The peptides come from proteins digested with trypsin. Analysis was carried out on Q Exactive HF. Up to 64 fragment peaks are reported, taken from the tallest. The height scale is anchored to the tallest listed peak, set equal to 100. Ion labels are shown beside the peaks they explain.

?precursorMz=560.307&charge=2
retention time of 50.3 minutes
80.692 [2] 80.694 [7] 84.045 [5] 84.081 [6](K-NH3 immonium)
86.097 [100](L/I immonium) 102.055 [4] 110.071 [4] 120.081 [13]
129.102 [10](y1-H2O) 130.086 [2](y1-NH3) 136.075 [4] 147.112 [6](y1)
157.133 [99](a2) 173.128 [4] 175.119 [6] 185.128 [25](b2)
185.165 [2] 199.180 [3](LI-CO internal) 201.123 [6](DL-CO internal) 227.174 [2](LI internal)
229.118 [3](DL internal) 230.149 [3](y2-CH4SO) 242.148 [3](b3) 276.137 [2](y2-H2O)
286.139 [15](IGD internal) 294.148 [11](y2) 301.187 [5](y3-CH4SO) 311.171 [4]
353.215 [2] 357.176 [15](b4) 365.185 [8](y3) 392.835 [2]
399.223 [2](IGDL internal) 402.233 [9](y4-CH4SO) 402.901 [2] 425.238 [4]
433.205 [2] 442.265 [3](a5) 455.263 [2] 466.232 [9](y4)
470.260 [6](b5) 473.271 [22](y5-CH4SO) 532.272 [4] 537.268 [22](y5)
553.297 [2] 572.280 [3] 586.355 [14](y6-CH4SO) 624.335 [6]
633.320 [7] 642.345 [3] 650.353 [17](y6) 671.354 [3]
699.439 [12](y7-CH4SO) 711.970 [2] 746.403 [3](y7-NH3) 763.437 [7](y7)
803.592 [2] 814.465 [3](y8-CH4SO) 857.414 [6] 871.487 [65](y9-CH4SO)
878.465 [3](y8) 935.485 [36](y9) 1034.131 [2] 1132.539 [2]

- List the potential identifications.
    AIGDLIATAM[Oxidation]K (prob. 0.99)

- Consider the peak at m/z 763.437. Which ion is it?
  That peak, m/z 763.437, is y7: the last 7 residues (LIATAMK), charge 1+.

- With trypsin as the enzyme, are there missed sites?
  No, none.